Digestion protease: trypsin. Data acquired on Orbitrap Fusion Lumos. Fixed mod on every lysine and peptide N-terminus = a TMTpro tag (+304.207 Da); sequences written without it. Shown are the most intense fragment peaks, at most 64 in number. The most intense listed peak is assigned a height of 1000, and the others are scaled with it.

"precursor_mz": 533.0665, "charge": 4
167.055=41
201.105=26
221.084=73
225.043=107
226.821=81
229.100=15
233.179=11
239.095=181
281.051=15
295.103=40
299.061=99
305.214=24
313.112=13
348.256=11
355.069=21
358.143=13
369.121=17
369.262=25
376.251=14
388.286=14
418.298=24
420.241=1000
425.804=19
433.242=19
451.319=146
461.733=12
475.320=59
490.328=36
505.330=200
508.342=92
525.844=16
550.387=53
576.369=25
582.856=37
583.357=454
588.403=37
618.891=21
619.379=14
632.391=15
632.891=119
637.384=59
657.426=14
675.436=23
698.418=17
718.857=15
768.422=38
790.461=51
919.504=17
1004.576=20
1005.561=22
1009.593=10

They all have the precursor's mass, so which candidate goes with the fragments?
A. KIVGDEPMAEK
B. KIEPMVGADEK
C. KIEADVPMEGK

Candidate C: KIEADVPMEGK. Matched b and y ion counts: 3 for A, 4 for B and 11 for C.

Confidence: high
Assignments: 451.319 y1; 508.342 y2; 637.384 y3; 768.422 y4; 433.242 y5++; 369.262 b1++; 425.804 b2++; 490.328 b3++; 525.844 b4++; 583.357 b5++; 632.891 b6++; 619.379 y3-H2O; 358.143 PME internal; 305.214 whole tag